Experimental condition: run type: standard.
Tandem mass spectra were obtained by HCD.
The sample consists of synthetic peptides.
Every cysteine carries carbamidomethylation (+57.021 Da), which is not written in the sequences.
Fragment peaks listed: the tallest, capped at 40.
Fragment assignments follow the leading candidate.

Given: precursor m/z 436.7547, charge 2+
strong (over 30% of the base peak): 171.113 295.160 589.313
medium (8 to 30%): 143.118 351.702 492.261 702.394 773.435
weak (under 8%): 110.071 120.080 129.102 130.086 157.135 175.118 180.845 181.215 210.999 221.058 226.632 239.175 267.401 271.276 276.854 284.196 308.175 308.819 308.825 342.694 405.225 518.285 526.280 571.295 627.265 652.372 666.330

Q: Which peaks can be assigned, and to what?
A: {"175.118": "y1 +R", "405.225": "y3 +VM", "492.261": "y4 +S", "589.313": "y5 +P", "295.160": "y5++", "702.394": "y6 +L", "351.702": "y6++", "773.435": "y7 +A", "171.113": "b2 +VA", "284.196": "b3 +L", "342.694": "y6-H2O++", "143.118": "a2"}

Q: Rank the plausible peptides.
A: VALPSVMR
Conf.: almost certain

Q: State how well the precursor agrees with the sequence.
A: m/z calculated: 436.7548. Resulting error: -0.1 ppm.

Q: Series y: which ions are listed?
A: y1, y3, y4, y5, y6 and y7.

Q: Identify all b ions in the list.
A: b2 and b3.